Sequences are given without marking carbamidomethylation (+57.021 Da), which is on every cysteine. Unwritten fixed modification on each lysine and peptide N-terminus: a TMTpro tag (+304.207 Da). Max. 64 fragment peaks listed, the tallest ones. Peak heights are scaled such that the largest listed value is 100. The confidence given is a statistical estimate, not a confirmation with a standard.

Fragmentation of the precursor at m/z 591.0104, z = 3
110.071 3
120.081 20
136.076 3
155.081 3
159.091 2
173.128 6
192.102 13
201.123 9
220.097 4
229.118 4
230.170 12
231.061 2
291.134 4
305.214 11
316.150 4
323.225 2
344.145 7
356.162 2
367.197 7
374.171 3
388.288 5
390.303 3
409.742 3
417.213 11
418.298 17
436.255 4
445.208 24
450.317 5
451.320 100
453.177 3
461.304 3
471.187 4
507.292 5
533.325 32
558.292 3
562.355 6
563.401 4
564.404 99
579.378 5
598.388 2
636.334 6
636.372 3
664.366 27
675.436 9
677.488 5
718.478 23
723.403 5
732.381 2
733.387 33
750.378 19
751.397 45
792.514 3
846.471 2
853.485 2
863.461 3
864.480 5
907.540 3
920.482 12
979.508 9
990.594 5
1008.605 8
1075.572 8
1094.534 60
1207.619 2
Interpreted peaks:
451.32,y1 +K
564.40,y2 +I
677.49,y3 +I
792.51,y4 +D
907.54,y5 +D
418.30,b1 +I
533.33,b2 +D
664.37,b3 +M
751.40,b4 +S
864.48,b5 +L
979.51,b6 +D
1094.53,b7 +D
1207.62,b8 +I
733.39,b4-H2O
846.47,b5-H2O
390.30,a1
636.37,a3
723.40,a4
173.13,internal-SL-CO
201.12,internal-SL
229.12,internal-LD
231.06,internal-DD
316.15,internal-SLD
344.15,internal-LDD
305.21,tag ion
Possible identities: {"IDMSLDDIIK": 0.99}
Modified residues: only the fixed ones | Calculated monoisotopic mass: 1770.0094 Da | Precursor mass error: -0.0 ppm | From protein: UAP56-interacting factor (Fyttd1, Q91Z49) | Species: Mus musculus | Observed mass: 1770.009 Da

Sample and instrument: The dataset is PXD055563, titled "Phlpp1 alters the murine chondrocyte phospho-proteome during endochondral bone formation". The biological source of the sample is Mus musculus. Cell lysis in SDS/TEAB, S-trap trypsin digestion, TMTpro labelling, basic pH fractionation into 12 concatenated fractions; part analysed as total proteome, rest Fe-NTA phosphopeptide enriched; nanoLC C18 120 min gradient, Orbitrap Eclipse DDA. Recorded for this sample: material: chondrocytes; extract: total protein (unenriched); fraction: 06. Cleaved with trypsin.